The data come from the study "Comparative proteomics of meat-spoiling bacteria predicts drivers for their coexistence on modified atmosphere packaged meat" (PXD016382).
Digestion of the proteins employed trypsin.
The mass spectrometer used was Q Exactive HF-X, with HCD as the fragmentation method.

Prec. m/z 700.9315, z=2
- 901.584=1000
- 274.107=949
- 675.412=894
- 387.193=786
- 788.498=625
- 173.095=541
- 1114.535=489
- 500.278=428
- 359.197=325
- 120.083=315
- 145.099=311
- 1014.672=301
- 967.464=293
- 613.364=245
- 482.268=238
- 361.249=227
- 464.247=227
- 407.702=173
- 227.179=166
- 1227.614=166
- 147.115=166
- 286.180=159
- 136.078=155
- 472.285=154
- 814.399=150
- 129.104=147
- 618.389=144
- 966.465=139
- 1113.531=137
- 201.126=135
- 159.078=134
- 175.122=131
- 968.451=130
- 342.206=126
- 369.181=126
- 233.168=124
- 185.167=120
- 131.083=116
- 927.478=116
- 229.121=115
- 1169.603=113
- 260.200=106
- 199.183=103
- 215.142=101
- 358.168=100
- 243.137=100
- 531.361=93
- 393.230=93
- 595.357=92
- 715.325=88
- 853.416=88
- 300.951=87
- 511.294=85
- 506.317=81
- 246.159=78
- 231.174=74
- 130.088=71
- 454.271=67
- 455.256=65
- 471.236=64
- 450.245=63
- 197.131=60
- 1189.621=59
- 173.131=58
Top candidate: SADLILIGSGITLK
ID confidence: 99%
Mods: none; Formula: C63H113N15O20; Share of listed intensity explained: 61%; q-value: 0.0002; Protein: Type 1 glutamine amidotransferase-like domain-containing protein (RAK27_09920, A0AAW9K6H9); Neutral mass: 1399.848 Da
Fragment assignments:
- 901.584=1000 [y9]
- 274.107=949 [b3]
- 675.412=894 [y7]
- 387.193=786 [b4]
- 788.498=625 [y8]
- 173.095=541 [unknown]
- 1114.535=489 [unknown]
- 500.278=428 [b5]
- 359.197=325 [a4]
- 120.083=315 [unknown]
- 145.099=311 [unknown]
- 1014.672=301 [y10]
- 967.464=293 [unknown]
- 613.364=245 [b6]
- 482.268=238 [b5-H2O]
- 361.249=227 [y3]
- 464.247=227 [unknown]
- 407.702=173 [unknown]
- 227.179=166 [int. LI]
- 1227.614=166 [unknown]
- 147.115=166 [y1]
- 286.180=159 [unknown]
- 136.078=155 [unknown]
- 472.285=154 [a5]
- 814.399=150 [unknown]
- 129.104=147 [y1-H2O]
- 618.389=144 [y6]
- 966.465=139 [unknown]
- 1113.531=137 [unknown]
- 201.126=135 [int. DL-CO]
- 159.078=134 [b2]
- 175.122=131 [unknown]
- 968.451=130 [unknown]
- 342.206=126 [int. DLI]
- 369.181=126 [b4-H2O]
- 233.168=124 [unknown]
- 185.167=120 [unknown]
- 131.083=116 [a2]
- 927.478=116 [unknown]
- 229.121=115 [int. DL]
- 1169.603=113 [unknown]
- 260.200=106 [y2]
- 199.183=103 [int. LI-CO]
- 215.142=101 [int. IT]
- 358.168=100 [unknown]
- 243.137=100 [unknown]
- 531.361=93 [y5]
- 393.230=93 [unknown]
- 595.357=92 [b6-H2O]
- 715.325=88 [unknown]
- 853.416=88 [unknown]
- 300.951=87 [unknown]
- 511.294=85 [unknown]
- 506.317=81 [unknown]
- 246.159=78 [unknown]
- 231.174=74 [unknown]
- 130.088=71 [y1-NH3]
- 454.271=67 [unknown]
- 455.256=65 [unknown]
- 471.236=64 [unknown]
- 450.245=63 [unknown]
- 197.131=60 [int. IT-H2O]
- 1189.621=59 [unknown]
- 173.131=58 [unknown]
Probably co-isolated: RGDAAPM(ox)VIIELV/2 at m/z 700.39, with y2 = 231.17, b5 = 471.24, b7 = 715.33, b8 = 814.40, b9 = 927.48